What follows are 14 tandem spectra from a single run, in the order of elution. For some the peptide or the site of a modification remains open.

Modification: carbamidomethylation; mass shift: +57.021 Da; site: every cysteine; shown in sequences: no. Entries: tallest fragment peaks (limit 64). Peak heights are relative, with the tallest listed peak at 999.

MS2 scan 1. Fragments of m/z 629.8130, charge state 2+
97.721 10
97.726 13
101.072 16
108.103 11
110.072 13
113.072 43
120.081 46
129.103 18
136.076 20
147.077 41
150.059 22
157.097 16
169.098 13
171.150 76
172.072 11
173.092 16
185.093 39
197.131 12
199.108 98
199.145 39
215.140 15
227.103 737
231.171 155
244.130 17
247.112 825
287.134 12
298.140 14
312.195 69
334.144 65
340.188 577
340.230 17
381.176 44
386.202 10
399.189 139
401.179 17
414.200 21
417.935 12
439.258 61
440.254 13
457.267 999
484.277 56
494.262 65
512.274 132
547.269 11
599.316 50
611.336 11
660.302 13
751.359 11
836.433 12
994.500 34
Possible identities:
* VVTGQNPASASPM (0.85)
Mods: none | Calculated monoisotopic mass: 1257.6023 Da
Peaks accounted for:
247.112  y2
171.150  a2
334.144  y3
599.316  b6
199.145  b2
994.500  b11-18
150.059  y1
414.200  internal-PASAS
401.179  internal-TGQN
101.072  immonium Q
660.302  y7
287.134  internal-TGQ
836.433  b9-18
386.202  internal-VTGQ

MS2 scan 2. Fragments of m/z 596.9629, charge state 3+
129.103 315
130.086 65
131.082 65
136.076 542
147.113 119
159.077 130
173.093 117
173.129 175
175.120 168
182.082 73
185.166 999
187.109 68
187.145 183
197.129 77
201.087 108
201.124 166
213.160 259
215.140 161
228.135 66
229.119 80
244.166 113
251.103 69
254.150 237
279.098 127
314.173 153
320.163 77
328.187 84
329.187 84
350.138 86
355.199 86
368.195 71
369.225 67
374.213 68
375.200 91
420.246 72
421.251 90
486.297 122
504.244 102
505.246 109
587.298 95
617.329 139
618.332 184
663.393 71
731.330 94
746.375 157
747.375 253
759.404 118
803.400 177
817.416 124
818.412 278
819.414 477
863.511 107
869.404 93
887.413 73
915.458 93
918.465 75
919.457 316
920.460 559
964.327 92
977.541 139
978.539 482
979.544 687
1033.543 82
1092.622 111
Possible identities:
* KADQLDDTVGMEPLEK (0.85)
Mods: none | Calculated monoisotopic mass: 1787.8611 Da
Peaks accounted for:
129.103  y1-18
803.400  y7
746.375  y6
486.297  y4
147.113  y1
869.404  b8-18
887.413  b8
130.086  y1-17

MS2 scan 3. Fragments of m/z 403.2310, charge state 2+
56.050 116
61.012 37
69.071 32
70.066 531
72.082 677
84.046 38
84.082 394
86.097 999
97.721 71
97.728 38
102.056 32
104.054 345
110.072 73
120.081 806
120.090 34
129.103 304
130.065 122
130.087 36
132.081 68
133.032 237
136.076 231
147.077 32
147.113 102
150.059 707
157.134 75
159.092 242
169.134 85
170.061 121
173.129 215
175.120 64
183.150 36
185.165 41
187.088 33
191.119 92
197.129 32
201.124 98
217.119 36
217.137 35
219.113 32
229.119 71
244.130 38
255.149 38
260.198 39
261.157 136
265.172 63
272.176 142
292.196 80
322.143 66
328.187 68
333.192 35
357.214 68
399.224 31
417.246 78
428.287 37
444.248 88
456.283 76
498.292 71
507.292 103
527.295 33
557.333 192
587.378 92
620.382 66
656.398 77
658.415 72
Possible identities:
* SLKDLVM (0.80)
Peaks accounted for:
86.097  immonium L/I
150.059  y1
72.082  immonium V
84.082  immonium K-17
104.054  immonium M
173.129  a2
557.333  b5
201.124  b2
444.248  b4
656.398  b6
456.283  internal-KDLV
328.187  internal-DLV
357.214  internal-LKD

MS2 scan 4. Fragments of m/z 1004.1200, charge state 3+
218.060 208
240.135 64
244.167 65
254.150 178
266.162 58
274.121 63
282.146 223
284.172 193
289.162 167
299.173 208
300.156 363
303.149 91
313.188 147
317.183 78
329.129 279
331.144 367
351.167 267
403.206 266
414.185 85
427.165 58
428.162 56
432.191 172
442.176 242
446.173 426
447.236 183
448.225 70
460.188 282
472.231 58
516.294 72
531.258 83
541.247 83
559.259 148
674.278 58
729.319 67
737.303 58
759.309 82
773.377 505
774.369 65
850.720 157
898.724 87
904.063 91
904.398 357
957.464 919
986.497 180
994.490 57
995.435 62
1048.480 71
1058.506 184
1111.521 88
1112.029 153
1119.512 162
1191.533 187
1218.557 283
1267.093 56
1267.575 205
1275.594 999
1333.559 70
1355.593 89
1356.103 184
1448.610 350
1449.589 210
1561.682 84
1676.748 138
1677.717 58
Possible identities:
* EGICPACGNEVFEAEKVACNNNVYHK via the M+1 peak (0.90)
Mods: only the fixed ones | Calculated monoisotopic mass: 3008.3215 Da
Peaks accounted for:
1275.594  y22^2
331.144  internal-GIC
300.156  b3
904.398  y23^3 isotope
1218.557  y10
460.188  b4
329.129  internal-CPA
442.176  b4-18
282.146  b3-18
284.172  y2
1191.533  y20^2
1356.103  y23^2 isotope
447.236  y3
432.191  a4
1119.512  y9
1112.029  y19^2 isotope
904.063  y23^3
1355.593  y23^2
1111.521  y19^2
1048.480  y8
266.162  y2-18

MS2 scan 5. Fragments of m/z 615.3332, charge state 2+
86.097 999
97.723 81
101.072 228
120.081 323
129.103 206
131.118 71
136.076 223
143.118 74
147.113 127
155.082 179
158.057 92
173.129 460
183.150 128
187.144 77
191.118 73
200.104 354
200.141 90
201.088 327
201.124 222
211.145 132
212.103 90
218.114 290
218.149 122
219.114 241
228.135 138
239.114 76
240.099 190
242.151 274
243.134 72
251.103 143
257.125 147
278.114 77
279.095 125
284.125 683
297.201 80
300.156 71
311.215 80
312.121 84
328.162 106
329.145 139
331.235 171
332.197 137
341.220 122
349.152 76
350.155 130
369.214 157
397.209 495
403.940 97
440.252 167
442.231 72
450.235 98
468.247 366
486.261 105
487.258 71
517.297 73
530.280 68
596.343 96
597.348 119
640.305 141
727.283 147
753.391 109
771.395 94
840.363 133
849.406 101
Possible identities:
* TVGGGSAAGILQQA (0.60)
Peaks accounted for:
86.097  immonium L/I
173.129  a2
200.104  y2-18
201.088  y2-17
218.114  y2
242.151  internal-AGI
101.072  immonium Q
201.124  b2
640.305  b9-18
329.145  y3-17
753.391  b10-18
328.162  y3-18
771.395  b10
442.231  y4-17

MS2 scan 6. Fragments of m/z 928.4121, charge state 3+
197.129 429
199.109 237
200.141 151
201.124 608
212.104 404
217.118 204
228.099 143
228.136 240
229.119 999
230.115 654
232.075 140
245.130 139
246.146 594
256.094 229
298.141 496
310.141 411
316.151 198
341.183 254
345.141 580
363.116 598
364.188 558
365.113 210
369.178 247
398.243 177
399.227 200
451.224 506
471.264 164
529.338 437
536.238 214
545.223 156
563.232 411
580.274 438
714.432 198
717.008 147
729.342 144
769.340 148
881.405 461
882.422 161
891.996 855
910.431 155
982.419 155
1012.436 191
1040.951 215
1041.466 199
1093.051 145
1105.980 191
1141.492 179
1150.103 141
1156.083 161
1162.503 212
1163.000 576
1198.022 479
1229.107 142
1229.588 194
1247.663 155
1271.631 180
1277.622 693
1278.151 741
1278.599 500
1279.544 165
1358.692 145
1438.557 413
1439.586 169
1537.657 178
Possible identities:
* IDSAADETQEALVCHEMSVDEFER via the M+2 peak (0.90)
Mods: only the fixed ones | Calculated monoisotopic mass: 2780.1905 Da
Peaks accounted for:
229.119  b2
230.115  internal-SAA
201.124  a2
345.141  internal-DSAA
1163.000  y19^2 isotope
451.224  y3
298.141  b3-18
1198.022  y20^2
881.405  y7
580.274  y4
1438.557  y11
212.104  internal-SAA-18
369.178  b4-18
1162.503  y19^2
316.151  b3
1012.436  y8
1141.492  y9
1537.657  y12

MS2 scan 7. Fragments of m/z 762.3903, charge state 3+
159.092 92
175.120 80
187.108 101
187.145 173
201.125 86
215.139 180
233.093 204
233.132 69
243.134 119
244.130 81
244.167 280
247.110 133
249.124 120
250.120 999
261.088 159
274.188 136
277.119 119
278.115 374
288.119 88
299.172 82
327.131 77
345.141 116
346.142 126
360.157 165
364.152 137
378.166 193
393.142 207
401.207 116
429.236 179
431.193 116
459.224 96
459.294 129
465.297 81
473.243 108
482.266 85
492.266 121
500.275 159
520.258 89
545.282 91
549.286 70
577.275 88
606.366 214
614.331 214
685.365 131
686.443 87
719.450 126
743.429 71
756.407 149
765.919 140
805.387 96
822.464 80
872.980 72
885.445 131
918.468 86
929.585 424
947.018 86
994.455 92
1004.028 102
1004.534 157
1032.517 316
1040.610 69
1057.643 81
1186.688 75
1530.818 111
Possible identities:
* NYDFTITDQEQPLLFSKPK via the M+1 peak (0.99)
Mods: none | Calculated monoisotopic mass: 2283.1423 Da
Peaks accounted for:
250.120  a2
929.585  y8
278.115  b2
244.167  y2
606.366  y5
393.142  b3
261.088  b2-17
1004.534  y17^2 isotope
765.919  y13^2
364.152  internal-DFT
459.294  y4
346.142  internal-DFT-18
719.450  y6
345.141  internal-TDQ
1530.818  y13
1004.028  y17^2
1057.643  y9
465.297  y8^2
822.464  y14^2
327.131  internal-TDQ-18
1186.688  y10
872.980  y15^2
1040.610  y9-17

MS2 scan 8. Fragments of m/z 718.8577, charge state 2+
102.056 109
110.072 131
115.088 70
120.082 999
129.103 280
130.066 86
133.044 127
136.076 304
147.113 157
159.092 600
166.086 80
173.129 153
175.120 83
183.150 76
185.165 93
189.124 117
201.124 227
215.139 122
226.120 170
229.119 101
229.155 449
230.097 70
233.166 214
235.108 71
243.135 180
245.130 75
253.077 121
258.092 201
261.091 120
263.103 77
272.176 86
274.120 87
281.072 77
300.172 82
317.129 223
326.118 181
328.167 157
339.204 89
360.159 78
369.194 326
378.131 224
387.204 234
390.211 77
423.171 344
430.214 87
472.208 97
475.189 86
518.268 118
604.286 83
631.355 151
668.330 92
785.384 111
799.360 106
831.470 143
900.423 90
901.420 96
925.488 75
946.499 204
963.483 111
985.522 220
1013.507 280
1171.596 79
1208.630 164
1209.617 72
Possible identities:
* FDDLDSLLQTNR (0.98)
Mods: none | Calculated monoisotopic mass: 1435.6943 Da
Peaks accounted for:
120.082  immonium F
378.131  b3
946.499  y8
631.355  y5
831.470  y7
518.268  y4
175.120  y1
390.211  y3
263.103  b2
235.108  a2

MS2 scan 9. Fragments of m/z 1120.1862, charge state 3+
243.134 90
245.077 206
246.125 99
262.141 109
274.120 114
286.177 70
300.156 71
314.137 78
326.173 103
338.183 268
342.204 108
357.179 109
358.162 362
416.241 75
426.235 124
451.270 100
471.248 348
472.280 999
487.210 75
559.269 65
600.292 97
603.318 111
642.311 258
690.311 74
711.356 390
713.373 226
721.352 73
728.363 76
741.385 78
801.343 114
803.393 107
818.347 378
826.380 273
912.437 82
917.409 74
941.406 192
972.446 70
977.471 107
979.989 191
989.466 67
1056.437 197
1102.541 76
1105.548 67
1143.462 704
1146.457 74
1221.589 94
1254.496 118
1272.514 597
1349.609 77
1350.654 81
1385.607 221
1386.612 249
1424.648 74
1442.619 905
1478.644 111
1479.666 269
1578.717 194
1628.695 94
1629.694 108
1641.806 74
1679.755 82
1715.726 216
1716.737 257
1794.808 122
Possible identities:
* LLDELEEGQKGGDGTVSWGLESDDDMELYR via the M+2 peak (0.99)
Mods: none | Calculated monoisotopic mass: 3355.5038 Da
Peaks accounted for:
1442.619  y12
1143.462  y9
1272.514  y10
711.356  y5
358.162  internal-LDE
471.248  b4
826.380  y6
338.183  y2
1716.737  y14 isotope
1386.612  y11 isotope
713.373  b6
1385.607  y11
1715.726  y14
245.077  internal-DE
1056.437  y8
941.406  y7
1254.496  y10-18
274.120  internal-SW
342.204  b3
1629.694  y13 isotope
977.471  b19-18^2
451.270  y3
246.125  internal-SW-28
1628.695  y13
243.134  internal-EL
1424.648  b14-17
1641.806  b16
721.352  b14^2
300.156  internal-GLE

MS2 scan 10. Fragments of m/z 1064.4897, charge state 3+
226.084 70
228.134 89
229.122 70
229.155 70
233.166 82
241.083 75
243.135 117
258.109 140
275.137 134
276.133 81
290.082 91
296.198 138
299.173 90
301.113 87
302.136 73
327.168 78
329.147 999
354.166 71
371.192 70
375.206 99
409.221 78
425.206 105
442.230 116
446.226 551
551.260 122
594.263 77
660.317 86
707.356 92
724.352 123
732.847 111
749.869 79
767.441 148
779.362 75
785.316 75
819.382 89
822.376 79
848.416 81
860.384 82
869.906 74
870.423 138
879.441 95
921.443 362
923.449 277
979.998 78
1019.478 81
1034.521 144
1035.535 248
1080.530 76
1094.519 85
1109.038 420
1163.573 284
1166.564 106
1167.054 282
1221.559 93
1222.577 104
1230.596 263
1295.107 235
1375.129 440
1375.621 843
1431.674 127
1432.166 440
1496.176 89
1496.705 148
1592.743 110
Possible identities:
* AQELCEQDGAMLAYIEDEEEFQFLRR via the M+1 peak (0.90)
Mods: only the fixed ones | Calculated monoisotopic mass: 3189.4383 Da
Peaks accounted for:
329.147  b3
1375.621  y22^2 isotope
1432.166  y23^2 isotope
1375.129  y22^2
1109.038  y18^2
1230.596  y20^2
1295.107  y21^2
1431.674  y23^2
442.230  b4
1592.743  y12-18
1166.564  y19^2
425.206  b4-17
1221.559  y20-18^2
1496.176  y24^2
1080.530  y17^2
371.192  internal-QEL

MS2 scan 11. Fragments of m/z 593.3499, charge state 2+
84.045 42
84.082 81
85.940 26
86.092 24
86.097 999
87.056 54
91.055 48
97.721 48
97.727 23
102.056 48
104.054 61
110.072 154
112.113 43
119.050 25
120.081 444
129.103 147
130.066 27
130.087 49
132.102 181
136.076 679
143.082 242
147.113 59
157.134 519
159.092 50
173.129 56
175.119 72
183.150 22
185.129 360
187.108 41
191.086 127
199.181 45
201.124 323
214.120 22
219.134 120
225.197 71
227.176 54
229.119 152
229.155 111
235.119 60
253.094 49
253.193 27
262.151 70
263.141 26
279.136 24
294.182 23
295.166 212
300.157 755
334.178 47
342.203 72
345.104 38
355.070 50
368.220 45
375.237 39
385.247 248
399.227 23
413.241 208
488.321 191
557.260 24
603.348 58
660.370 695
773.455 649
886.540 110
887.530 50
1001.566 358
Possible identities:
* ALDILGDLLSR (0.99)
Mods: none | Calculated monoisotopic mass: 1184.6765 Da
Peaks accounted for:
86.097  immonium L/I
300.157  b3
660.370  y6
773.455  y7
157.134  a2
185.129  b2
1001.566  y9
201.124  internal-LS
385.247  a4
413.241  b4
488.321  y4
229.119  internal-LD
886.540  y8
175.119  y1
342.203  internal-LDI
262.151  y2
603.348  y5
173.129  internal-LS-28
227.176  internal-IL
199.181  internal-IL-28
375.237  y3
399.227  internal-DILG

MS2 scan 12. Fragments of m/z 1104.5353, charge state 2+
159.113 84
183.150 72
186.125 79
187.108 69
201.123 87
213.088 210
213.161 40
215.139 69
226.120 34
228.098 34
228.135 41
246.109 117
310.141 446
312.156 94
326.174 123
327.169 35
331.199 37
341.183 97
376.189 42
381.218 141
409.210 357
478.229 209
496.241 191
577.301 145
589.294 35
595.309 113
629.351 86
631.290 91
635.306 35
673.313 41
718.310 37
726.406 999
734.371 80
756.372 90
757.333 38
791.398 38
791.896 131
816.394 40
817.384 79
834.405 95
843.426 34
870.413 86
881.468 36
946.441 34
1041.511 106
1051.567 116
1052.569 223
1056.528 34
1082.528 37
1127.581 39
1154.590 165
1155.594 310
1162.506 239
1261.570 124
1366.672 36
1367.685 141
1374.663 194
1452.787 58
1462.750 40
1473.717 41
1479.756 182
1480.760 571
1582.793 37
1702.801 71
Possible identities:
* SGTIFDNVLVTDSVEHAEQF (0.90)
Mods: none | Calculated monoisotopic mass: 2207.0382 Da
Peaks accounted for:
1162.506  y10
1374.663  y12
1261.570  y11
246.109  b3
341.183  b4-18
834.405  b8
631.290  y5
817.384  b8-17
1702.801  y15
1473.717  y13
816.394  b8-18
718.310  b7-17
228.098  b3-18
946.441  y8

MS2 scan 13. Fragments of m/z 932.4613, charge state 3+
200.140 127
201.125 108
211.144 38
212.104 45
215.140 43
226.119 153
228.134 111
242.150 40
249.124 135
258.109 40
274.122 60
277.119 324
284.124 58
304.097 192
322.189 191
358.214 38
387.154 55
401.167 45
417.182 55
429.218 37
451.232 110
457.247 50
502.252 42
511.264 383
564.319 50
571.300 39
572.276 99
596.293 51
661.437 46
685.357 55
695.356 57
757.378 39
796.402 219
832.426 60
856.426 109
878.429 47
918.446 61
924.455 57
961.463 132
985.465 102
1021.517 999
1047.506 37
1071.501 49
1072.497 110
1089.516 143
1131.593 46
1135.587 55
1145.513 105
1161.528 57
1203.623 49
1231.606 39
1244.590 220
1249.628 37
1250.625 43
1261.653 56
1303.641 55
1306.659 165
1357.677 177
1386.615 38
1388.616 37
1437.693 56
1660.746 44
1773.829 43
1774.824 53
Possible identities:
* FEVQGIKENGEEMTLQEFIDYFK via the M+1 peak (0.85)
Mods: none | Calculated monoisotopic mass: 2793.3207 Da
Peaks accounted for:
277.119  b2
1089.516  y8
249.124  a2
961.463  y7
1072.497  y8-17
572.276  y4
832.426  y6
685.357  y5
1303.641  y10
457.247  y3
1071.501  y8-18
1250.625  y21-18^2
1231.606  b11
Likely also present: GIDDVTWDKDVIMGDLPQTMIEFR (3+, m/z 932.12): y2 322.189, b4 401.167, y3 451.232, y4 564.319, y5 695.356, y6 796.402, y8 1021.517, b10 1145.513, y10 1249.628, y12 1437.693, b15 1660.746, b16 1773.829

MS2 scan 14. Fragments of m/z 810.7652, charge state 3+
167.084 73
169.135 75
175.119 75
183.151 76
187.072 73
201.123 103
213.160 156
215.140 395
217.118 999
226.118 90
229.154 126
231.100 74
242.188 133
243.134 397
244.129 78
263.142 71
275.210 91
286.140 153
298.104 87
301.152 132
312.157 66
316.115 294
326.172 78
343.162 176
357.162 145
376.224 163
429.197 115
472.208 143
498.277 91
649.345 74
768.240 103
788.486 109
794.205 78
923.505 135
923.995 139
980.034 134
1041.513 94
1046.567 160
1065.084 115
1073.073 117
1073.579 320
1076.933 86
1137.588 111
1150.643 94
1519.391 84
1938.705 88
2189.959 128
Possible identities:
* [Carbamyl]-LEGEISDLKQDIEELDATLKK (0.35)
Peaks accounted for:
343.162  b3
1046.567  y9
286.140  b2
472.208  b4
923.505  y16^2
980.034  y17^2
1073.073  y19^2
1137.588  y20^2
788.486  y7
275.210  y2

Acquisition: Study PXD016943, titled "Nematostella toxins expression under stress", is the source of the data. The sample was sourced from Nematostella vectensis. The study asks how abiotic stress affects venom (toxin) production in the sea anemone Nematostella vectensis from populations along a latitudinal cline. For proteomics, female polyps from a Massachusetts and a North Carolina population were exposed to a combined stress (heat, salinity, UV) or kept at control conditions, and their proteomes were compared by label-free quantification, with control and stress samples run in pairs and technical triplicates. Sample conditions: material: whole polyps (3 females pooled); strain: North Carolina population; treatment: control (20 °C, normal conditions). Proteolysis was carried out with trypsin. Setup: Q Exactive, HCD.